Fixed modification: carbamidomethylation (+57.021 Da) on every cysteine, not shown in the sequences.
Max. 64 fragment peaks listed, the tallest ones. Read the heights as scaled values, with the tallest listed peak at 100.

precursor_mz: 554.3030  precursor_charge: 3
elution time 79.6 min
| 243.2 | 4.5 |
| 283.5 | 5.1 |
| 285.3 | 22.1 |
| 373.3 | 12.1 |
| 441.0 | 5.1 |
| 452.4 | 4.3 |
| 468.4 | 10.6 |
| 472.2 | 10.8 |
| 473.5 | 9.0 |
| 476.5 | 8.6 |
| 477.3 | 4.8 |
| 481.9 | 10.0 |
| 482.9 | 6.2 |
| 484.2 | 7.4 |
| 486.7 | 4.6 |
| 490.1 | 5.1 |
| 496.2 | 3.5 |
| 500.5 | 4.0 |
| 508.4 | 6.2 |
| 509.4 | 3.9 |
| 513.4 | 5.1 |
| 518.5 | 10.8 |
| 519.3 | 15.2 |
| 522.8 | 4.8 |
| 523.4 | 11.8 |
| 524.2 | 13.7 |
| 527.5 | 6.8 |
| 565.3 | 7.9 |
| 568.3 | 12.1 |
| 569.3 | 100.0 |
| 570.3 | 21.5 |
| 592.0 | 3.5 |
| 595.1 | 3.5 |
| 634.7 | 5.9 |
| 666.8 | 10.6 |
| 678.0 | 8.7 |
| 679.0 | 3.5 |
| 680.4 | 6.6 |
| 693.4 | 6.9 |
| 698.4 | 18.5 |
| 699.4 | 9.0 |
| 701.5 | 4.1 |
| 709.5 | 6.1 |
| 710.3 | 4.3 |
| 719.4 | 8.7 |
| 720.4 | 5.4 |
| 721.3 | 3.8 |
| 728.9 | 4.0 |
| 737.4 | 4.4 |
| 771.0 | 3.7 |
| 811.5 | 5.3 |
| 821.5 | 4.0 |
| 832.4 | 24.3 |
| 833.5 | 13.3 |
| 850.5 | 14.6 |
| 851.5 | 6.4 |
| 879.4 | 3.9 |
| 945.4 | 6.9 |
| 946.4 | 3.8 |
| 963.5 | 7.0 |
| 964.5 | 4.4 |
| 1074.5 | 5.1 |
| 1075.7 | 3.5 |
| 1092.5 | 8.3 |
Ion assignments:
373.3 → y3
472.2 → y4
569.3 → y5
285.3 → y5++
698.4 → y6
811.5 → y7
737.4 → b7
850.5 → b8
963.5 → b9
1092.5 → b10
680.4 → y6-H2O
719.4 → b7-H2O
832.4 → b8-H2O
519.3 → y9++ or b5-H2O
570.3 → y5 iso1
699.4 → y6 iso1
833.5 → b8-H2O iso1
851.5 → b8 iso1
964.5 → b9 iso1
Best hit: ENGVHSLIIEPVTSR[Label:13C(6)15N(4)], probability 0.99
Modified residues: a heavy SILAC label on R15
Elemental formula: C65[13C]6H119N17[15N]4O24
Calculated monoisotopic mass: 1659.8820 Da
Precursor mass error: +3.1 ppm
Bonds covered: 6 of 14
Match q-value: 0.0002
Species: Homo sapiens
Order taken from the database: E1-L7, T13-R15

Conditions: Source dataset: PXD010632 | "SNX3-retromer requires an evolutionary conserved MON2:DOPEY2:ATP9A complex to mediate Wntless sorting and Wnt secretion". Material from Homo sapiens was analysed. Experimental condition: strain: RPE-1; material: cell lysate; extract: GFP nanotrap immunoprecipitation; silac channels: GFP (light), GFP-SNX3 (medium), GFP-SNX12 (heavy). The digestion used trypsin. The fragmentation method was CID, and the measurements were made on LTQ Orbitrap Velos. Fragment m/z values are accurate only to about 0.5.